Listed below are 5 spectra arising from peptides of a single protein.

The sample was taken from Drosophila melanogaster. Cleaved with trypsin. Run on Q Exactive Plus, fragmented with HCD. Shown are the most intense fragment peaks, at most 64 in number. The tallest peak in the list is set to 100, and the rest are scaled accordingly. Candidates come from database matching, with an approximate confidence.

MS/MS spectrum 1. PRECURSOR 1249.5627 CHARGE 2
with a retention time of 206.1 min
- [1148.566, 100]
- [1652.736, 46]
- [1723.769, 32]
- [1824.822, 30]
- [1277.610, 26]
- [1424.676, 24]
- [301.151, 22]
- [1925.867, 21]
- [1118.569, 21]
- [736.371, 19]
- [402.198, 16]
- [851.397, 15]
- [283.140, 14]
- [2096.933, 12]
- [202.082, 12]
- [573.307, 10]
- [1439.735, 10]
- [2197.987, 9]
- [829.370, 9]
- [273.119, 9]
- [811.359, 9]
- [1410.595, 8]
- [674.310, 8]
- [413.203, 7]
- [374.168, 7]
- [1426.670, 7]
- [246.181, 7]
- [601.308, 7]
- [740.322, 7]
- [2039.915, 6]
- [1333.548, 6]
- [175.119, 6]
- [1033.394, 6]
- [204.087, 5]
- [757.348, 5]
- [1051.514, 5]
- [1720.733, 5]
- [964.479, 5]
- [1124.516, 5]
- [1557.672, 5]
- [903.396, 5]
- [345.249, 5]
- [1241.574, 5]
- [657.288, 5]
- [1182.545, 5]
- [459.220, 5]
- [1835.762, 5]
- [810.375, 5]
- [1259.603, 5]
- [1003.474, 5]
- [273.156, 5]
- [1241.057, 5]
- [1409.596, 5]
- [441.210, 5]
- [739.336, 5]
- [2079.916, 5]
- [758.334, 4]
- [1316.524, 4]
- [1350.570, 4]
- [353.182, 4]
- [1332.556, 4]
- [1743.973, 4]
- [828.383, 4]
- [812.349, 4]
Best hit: NSVTGNTTAC[Nethylmaleimide]FEPSLDYC[Nethylmaleimide]VVK
Certainty: confident, 99%
Interpreted peaks: 246.18 y2, 345.25 y3, 573.31 y4, 736.37 y5, 851.40 y6, 964.48 y7, 1051.51 y8, 1148.57 y9, 1277.61 y10, 1424.68 y11, 1652.74 y12, 1723.77 y13, 1824.82 y14, 1925.87 y15, 2039.92 y16, 2096.93 y17, 2197.99 y18, 202.08 b2, 301.15 b3, 402.20 b4, 459.22 b5, 674.31 b7, 1350.57 b12, 1259.60 y10-H2O, 2079.92 y17-NH3, 283.14 b3-H2O, 441.21 b5-H2O, 657.29 b7-NH3, 757.35 b8-H2O, 758.33 b8-NH3, 828.38 b9-H2O, 829.37 b9-NH3, 1332.56 b12-H2O, 1333.55 b12-NH3, 273.16 a3, 1241.06 p-NH3++, 273.12 int. TGN, 374.17 int. TGNT, 413.20 int. PSLD

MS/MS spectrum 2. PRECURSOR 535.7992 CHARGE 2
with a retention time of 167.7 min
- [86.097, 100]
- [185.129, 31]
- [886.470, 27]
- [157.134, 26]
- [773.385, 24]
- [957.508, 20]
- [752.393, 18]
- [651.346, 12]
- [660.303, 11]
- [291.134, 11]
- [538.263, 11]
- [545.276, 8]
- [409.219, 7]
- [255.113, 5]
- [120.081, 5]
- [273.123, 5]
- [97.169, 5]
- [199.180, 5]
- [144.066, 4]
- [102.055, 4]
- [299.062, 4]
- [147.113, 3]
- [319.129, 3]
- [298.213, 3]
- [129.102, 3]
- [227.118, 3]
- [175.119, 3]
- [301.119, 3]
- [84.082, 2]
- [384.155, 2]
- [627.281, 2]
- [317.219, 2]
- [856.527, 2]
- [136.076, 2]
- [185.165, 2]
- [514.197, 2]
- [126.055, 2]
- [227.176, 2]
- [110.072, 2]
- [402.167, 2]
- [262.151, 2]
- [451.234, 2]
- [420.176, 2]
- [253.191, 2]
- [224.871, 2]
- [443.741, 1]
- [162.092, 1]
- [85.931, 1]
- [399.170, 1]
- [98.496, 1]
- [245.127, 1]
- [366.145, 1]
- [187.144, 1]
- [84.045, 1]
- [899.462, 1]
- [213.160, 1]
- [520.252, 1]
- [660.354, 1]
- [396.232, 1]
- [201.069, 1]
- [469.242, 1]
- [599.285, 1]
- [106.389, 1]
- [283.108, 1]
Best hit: IAILDC[Nethylmaleimide]GLK
Certainty: confident, 99%
Interpreted peaks: 147.11 y1, 317.22 y3, 545.28 y4, 660.30 y5, 773.39 y6, 886.47 y7, 443.74 y7++, 957.51 y8, 185.13 b2, 298.21 b3, 129.10 y1-H2O, 157.13 a2, 199.18 int. IL-CO, 227.18 int. IL, 399.17 int. C[Nethylmaleimide]GL, 514.20 int. LDC[Nethylmaleimide]G, 84.08 imm. K-NH3, 86.10 imm. L/I

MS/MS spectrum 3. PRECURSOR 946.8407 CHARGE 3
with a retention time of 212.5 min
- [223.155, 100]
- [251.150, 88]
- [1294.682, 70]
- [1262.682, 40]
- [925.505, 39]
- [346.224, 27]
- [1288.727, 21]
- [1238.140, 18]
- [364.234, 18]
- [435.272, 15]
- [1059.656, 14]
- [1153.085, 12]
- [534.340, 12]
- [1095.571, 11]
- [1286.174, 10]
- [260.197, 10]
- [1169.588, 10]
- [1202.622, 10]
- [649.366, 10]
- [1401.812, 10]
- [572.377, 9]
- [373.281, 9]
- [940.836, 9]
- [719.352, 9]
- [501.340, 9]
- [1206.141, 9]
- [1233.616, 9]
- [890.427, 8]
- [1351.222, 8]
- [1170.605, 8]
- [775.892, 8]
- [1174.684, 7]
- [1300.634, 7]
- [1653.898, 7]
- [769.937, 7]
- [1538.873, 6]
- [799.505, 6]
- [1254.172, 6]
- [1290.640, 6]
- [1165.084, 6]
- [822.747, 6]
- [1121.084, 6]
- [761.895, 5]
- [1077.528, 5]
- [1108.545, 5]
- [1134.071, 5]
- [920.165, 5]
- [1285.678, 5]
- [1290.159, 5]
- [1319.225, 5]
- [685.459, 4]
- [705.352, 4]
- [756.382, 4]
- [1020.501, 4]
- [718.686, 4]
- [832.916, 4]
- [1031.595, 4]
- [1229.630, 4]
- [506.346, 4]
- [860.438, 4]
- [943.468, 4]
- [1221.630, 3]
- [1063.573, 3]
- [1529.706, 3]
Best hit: HILAVDM[Oxidation]FNKDHLNDIFNLAQLLK
Certainty: confident, 99%
Interpreted peaks: 260.20 y2, 373.28 y3, 501.34 y4, 572.38 y5, 685.46 y6, 799.51 y7, 1059.66 y9, 1174.68 y10, 1288.73 y11, 1401.81 y12, 1538.87 y13, 769.94 y13++, 1653.90 y14, 1095.57 y18++, 1153.09 y19++, 1202.62 y20++, 1238.14 y21++, 1294.68 y22++, 1351.22 y23++, 251.15 b2, 364.23 b3, 435.27 b4, 534.34 b5, 649.37 b6, 943.47 b8, 1300.63 b11, 719.35 b12++, 775.89 b13++, 832.92 b14++, 890.43 b15++, 1020.50 b17++, 1077.53 b18++, 1134.07 b19++, 1169.59 b20++, 1233.62 b21++, 1290.16 b22++, 1063.57 y18-CH4SO++, 1121.08 y19-CH4SO++, 1206.14 y21-CH4SO++, 1229.63 y21-NH3++, 1262.68 y22-CH4SO++, 1285.68 y22-H2O++, 1286.17 y22-NH3++, 1319.23 y23-CH4SO++, 346.22 b3-H2O, 223.16 a2, 506.35 a5, 925.51 p-CH4SO+++, 940.84 p-H2O+++

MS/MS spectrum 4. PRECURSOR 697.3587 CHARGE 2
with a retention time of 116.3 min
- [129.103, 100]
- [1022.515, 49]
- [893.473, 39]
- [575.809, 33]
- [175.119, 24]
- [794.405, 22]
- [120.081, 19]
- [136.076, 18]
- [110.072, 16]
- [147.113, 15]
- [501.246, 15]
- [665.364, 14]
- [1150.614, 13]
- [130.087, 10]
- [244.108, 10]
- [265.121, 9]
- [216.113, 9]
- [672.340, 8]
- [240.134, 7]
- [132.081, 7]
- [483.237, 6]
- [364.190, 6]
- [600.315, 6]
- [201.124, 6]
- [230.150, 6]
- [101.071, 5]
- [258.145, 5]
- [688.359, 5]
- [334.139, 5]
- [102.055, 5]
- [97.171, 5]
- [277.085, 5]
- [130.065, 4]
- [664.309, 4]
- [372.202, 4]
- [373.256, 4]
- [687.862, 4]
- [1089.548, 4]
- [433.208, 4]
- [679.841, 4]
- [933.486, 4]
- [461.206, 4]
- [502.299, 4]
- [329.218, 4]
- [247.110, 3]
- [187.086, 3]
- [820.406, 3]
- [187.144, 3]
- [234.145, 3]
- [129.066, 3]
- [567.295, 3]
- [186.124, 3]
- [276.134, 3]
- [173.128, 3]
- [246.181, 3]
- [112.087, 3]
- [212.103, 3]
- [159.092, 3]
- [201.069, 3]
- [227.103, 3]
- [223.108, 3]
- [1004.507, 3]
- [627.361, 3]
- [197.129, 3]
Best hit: GWKEVEYEVVR
Certainty: confident, 99%
Interpreted peaks: 175.12 y1, 373.26 y3, 502.30 y4, 665.36 y5, 794.41 y6, 893.47 y7, 1022.52 y8, 1150.61 y9, 575.81 y9++, 244.11 b2, 372.20 b3, 501.25 b4, 600.32 b5, 1004.51 y8-H2O, 567.30 y9-NH3++, 483.24 b4-H2O, 216.11 a2, 688.36 p-H2O++, 230.15 int. KE-CO, 240.13 int. KE-H2O, 258.15 int. KE, 102.06 imm. E, 112.09 imm. R-NH3, 136.08 imm. Y, 159.09 imm. W

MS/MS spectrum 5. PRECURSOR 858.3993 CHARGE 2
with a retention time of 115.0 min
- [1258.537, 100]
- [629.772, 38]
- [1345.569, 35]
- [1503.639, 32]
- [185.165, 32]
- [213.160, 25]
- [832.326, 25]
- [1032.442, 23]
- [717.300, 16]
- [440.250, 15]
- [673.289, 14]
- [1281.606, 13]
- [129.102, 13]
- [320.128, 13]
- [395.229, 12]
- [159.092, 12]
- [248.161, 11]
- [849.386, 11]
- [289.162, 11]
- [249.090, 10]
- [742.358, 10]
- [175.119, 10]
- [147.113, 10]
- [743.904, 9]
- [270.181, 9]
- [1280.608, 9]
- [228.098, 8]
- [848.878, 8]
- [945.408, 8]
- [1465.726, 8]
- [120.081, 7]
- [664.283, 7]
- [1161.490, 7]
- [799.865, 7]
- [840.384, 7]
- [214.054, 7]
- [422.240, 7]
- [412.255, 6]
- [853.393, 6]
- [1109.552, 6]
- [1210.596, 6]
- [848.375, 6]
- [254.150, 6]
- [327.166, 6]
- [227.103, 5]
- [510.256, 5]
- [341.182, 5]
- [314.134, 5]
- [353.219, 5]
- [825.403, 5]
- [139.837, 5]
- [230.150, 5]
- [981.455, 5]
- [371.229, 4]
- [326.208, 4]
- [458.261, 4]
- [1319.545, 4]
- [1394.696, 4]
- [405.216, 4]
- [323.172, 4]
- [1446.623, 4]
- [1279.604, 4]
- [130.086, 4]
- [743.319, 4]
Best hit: VLGTSPESIDC[Nethylmaleimide]AENR
Certainty: confident, 99%
Interpreted peaks: 175.12 y1, 289.16 y2, 717.30 y5, 832.33 y6, 945.41 y7, 1032.44 y8, 1161.49 y9, 1258.54 y10, 629.77 y10++, 1345.57 y11, 673.29 y11++, 1446.62 y12, 1503.64 y13, 213.16 b2, 270.18 b3, 371.23 b4, 458.26 b5, 664.28 y11-H2O++, 743.32 y13-H2O++, 799.87 y14-H2O++, 353.22 b4-H2O, 440.25 b5-H2O, 185.17 a2, 227.10 int. PE, 314.13 int. SPE

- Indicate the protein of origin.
  Multifunctional protein r (r, P05990).